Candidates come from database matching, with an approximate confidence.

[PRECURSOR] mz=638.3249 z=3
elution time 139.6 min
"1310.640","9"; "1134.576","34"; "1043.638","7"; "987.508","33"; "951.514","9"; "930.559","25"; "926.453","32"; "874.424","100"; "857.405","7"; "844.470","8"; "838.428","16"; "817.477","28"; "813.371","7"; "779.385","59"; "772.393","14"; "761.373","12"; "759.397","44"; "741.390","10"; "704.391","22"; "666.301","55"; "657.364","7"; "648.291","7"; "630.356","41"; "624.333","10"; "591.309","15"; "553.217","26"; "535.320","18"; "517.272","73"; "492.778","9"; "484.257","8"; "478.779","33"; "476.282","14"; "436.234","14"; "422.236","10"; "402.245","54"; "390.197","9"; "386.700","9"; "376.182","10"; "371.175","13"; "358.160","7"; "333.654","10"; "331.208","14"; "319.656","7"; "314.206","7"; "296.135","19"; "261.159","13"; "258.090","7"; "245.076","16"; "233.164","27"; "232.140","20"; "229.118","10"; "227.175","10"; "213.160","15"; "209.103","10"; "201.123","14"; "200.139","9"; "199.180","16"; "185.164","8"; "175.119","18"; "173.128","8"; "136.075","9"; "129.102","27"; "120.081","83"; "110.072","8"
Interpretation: AHSPC[Carbamidomethyl]IIFIDEIDAVGR (0.99)
Modified residues: carbamidomethylation on C5
Calculated monoisotopic mass: 1911.9513 Da
Precursor error: +0.8 ppm
Backbone bonds with an ion: 14 of 16
Matched peaks: 874.42 (y8); 120.08 (Imm-F); 517.27 (y5); 779.39 (b7); 666.30 (b6); 402.25 (y4); 759.40 (y7); 630.36 (y6); 1134.58 (y10); 987.51 (y9); 926.45 (b8); 233.16 (IF-CO internal); 553.22 (b5); 232.14 (y2); 296.14 (b3); 175.12 (y1); 245.08 (DE internal); 199.18 (II-CO internal); 331.21 (y3); 201.12 (ID-CO internal); 371.18 (PC[Carbamidomethyl]I internal); 261.16 (IF internal); 761.37 (b7-H2O); 209.10 (b2); 624.33 (y11²⁺); 741.39 (y7-H2O); 227.18 (II internal); 333.65 (b6²⁺); 229.12 (ID internal); 390.20 (b7²⁺); 110.07 (Imm-H); 484.26 (PC[Carbamidomethyl]II internal); 648.29 (b6-H2O); 258.09 (PC[Carbamidomethyl] internal); 358.16 (IDE internal); 857.41 (y8-NH3)

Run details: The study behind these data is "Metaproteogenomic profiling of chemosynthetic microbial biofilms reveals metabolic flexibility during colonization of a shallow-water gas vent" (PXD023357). Conditions of this sample: organism: microbial mat metagenome (Epsilon- and Gammaproteobacteria); material: filamentous microbial biofilm; setting: shallow-water marine gas vent, about 3 m depth; extract: total protein, Laemmli buffer and urea, in-gel trypsin digest; method: label-free nanoLC-MS/MS, C18, Q Exactive HF, data-dependent acquisition. Protease for the digest: trypsin.